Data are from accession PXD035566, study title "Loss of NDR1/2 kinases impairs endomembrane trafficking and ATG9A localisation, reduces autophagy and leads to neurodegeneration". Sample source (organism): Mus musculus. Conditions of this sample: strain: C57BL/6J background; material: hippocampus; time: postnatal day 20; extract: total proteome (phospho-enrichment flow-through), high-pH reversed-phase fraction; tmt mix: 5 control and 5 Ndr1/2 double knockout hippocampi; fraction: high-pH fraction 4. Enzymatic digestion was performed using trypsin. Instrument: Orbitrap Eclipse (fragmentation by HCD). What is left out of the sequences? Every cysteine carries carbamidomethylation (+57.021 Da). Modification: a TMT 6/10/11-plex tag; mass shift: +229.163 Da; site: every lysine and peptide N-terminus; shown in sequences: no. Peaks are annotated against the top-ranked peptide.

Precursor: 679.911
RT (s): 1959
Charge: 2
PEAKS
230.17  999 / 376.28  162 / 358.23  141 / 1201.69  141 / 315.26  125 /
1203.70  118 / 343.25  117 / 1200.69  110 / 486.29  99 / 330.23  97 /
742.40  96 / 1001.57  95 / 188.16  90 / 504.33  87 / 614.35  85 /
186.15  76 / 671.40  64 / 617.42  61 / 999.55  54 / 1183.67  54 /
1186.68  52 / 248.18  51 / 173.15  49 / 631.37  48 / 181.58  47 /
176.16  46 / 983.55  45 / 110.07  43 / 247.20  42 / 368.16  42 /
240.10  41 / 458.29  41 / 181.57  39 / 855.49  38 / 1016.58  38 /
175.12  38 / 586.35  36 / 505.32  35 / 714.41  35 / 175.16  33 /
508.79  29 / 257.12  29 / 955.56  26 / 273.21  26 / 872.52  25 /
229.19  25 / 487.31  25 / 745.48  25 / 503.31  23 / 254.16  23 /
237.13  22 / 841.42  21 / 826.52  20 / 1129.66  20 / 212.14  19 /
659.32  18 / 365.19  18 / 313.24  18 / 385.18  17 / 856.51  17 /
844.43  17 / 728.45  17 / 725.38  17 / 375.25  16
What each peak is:
230.17 whole tag
376.28 y1
358.23 b1
486.29 b2
330.23 a1
742.40 b4
504.33 y2
614.35 b3
671.40 p-NH3^2
617.42 y3
983.55 b6
458.29 a2
855.49 b5
586.35 a3
714.41 a4
955.56 a6
487.31 y2-NH3
745.48 y4
385.18 int(QQQ)
856.51 y5-NH3
728.45 y4-NH3
725.38 b4-NH3
Leading candidate: QQQQLQK (moderate); else QQQQIQK (very weak)
Neutral mass: 1357.807 Da